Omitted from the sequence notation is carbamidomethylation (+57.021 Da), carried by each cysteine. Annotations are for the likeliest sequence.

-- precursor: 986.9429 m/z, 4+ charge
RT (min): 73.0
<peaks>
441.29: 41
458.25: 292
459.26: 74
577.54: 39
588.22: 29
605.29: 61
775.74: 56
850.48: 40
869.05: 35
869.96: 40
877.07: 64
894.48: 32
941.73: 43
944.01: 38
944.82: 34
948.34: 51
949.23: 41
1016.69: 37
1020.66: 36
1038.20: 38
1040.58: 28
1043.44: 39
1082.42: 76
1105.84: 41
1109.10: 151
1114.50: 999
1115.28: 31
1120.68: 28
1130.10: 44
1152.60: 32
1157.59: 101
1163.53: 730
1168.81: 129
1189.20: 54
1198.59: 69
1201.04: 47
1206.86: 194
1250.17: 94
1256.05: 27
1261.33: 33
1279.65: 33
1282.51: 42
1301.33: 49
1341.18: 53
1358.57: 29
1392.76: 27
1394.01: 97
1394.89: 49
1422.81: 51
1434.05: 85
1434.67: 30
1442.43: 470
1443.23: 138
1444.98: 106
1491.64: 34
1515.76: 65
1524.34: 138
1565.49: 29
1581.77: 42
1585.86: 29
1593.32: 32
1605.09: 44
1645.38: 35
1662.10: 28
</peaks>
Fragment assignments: {"y4-NH3": 441.29, "y4": 458.25, "y4 M+1": 459.26, "b5-NH3": 588.22, "b5": 605.29, "y15^2+": 869.05, "b10-NH3": 1040.58, "y9": 1082.42, "y29^3+": 1114.50, "b30-H2O^3+ or b30-NH3^3+": 1157.59, "b30^3+": 1163.53, "y30^3+": 1168.81, "y31^3+": 1206.86, "y23^2+": 1394.01, "y12": 1422.81, "y24^2+": 1444.98, "y27^2+": 1565.49, "b27^2+": 1585.86}
Matches:
#1 TPENYPNAGLTMNYCRNPDADKGPWCFTTDPSVR - highly likely, 90%
Mods: only the fixed ones
Monoisotopic mass: 3943.7352 Da
Matched intensity: 53%
Bond coverage: 11 of 33
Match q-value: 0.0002
Species: Homo sapiens
Neutral mass: 3943.742 Da

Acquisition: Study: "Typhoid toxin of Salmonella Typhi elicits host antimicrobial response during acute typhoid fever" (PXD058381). The sample analysed here came from Homo sapiens. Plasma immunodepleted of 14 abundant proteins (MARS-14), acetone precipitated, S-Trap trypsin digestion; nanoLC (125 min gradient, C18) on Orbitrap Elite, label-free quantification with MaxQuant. Sample conditions: material: blood plasma, immunodepleted of 14 abundant proteins. Proteins were cut into peptides with trypsin. Measured on LTQ Orbitrap Elite (CID). Fragment tolerance: 0.5 m/z.